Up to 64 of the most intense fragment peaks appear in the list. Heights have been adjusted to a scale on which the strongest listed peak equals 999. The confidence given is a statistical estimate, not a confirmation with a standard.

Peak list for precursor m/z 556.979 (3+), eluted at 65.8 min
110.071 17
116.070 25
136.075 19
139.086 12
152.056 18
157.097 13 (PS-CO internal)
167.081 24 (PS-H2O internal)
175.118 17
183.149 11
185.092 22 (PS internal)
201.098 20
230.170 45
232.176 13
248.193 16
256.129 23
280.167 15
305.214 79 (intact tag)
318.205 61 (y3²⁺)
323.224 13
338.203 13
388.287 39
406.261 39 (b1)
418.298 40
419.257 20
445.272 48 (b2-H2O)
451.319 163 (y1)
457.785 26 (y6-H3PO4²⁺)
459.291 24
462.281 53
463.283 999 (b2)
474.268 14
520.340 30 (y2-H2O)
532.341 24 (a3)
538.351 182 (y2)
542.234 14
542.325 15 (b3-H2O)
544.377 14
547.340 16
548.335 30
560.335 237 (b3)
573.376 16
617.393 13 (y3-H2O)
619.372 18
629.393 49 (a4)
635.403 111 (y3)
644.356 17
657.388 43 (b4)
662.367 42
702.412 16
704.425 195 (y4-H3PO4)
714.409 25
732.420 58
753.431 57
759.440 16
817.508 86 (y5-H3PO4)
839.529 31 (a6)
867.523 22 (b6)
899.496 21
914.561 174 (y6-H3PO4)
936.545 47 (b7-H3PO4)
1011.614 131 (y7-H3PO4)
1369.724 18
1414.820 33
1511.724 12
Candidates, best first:
  [+304.2071]-TGPPPIS[+79.9663]PSK[+304.2071] 0.99
Calculated monoisotopic mass: 1667.9145 Da
Explained intensity: 76%
Species: Mus musculus
Order not shown by the fragments: P5-I6

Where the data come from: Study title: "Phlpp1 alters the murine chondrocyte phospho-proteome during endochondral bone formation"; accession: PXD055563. Organism(s): Mus musculus. Experimental condition: material: chondrocytes; extract: phosphopeptide enriched (Fe-NTA); fraction: 01. Cleaved with trypsin. Instrument | Orbitrap Fusion Lumos.